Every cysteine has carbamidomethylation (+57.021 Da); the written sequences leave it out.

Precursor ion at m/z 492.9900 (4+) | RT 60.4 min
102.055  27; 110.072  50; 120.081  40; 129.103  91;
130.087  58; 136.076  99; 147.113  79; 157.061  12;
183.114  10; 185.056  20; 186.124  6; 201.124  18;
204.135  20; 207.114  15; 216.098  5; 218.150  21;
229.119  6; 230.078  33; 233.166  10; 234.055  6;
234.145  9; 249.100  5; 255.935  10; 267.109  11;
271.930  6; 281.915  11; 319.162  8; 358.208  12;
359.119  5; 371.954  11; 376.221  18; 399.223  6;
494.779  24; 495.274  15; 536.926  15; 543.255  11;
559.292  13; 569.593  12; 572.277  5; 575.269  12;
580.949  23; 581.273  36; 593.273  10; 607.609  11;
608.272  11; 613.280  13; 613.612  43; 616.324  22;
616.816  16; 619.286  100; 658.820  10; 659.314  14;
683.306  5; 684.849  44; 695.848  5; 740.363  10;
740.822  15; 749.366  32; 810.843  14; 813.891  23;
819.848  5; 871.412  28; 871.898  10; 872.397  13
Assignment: LN[Deamidated]NEEHNELREVDGTAK [0.90] / LNN[Deamidated]EEHNELREVDGTAK [0.10]
These differ only in where the modification sits.
Modifications: deamidation on N2
Formula: C80H129N25O33
Error: +6.3 ppm
Bonds covered: 11 of 16
Order not shown by the fragments: L9-D13, G14-T15
Identified fragments for the leading candidate:
- 102.055: imm E
- 110.072: imm H
- 129.103: y1-H2O+
- 130.087: y1-NH3+
- 147.113: y1+
- 201.124: a2+
- 218.150: y2+
- 229.119: b2+
- 230.078: int. N[Deamidated]N
- 249.100: int. EH-H2O
- 267.109: int. EH
- 358.208: y4-H2O+
- 359.119: int. N[Deamidated]NE
- 376.221: y4+
- 494.779: y9++
- 559.292: y10++
- 580.949: y15+++
- 608.272: b16+++
- 616.324: y11++
- 619.286: y16+++
- 684.849: y12++
- 740.363: y13-H2O++
- 749.366: y13++
- 813.891: y14++

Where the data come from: Organism: Homo sapiens. The sample: method: Q Exactive, LC-MS/MS. Digest: trypsin. Fragmentation method: HCD.